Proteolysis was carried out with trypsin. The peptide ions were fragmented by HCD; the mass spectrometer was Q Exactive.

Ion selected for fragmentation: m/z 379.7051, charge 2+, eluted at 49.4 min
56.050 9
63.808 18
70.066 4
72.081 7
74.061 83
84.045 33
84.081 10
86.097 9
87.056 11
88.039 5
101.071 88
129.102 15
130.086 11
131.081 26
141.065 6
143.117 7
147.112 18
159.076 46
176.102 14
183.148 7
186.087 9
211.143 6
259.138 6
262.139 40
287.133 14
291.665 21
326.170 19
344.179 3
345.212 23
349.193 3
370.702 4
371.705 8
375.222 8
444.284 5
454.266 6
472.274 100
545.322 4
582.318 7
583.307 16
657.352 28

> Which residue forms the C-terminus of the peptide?
K, that is, lysine.

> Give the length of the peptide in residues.
Length: 7 residues.

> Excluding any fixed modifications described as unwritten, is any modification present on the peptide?
No modifications to list.

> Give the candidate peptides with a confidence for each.
TGQPLDK (0.99)

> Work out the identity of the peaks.
472.274 [y4], 101.071 [imm. Q], 74.061 [a1], 159.076 [b2], 262.139 [y2], 84.045 [imm. Q-NH3], 657.352 [y6], 131.081 [a2], 291.665 [y5-H2O^2+], 326.170 [int(PLD)], 147.112 [y1], 583.307 [y5-NH3], 129.102 [y1-H2O], 287.133 [b3], 130.086 [y1-NH3], 84.081 [imm. K-NH3], 86.097 [imm. L/I], 186.087 [int(GQ)], 375.222 [y3], 582.318 [y5-H2O], 183.148 [int(PL-CO)], 259.138 [a3], 211.143 [int(PL)], 141.065 [b2-H2O], 454.266 [y4-H2O], 88.039 [imm. D], 70.066 [imm. P], 370.702 [precursor-H2O^2+]

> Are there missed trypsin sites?
It has none.

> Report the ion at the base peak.
The m/z 472.274 peak is y4, meaning the last 4 residues (PLDK), charge 1+.

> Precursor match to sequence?
m/z calculated: 379.7058. Resulting error: -1.8 ppm.

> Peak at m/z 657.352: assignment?
m/z 657.352 is y6: the last 6 residues (GQPLDK), charge 1+.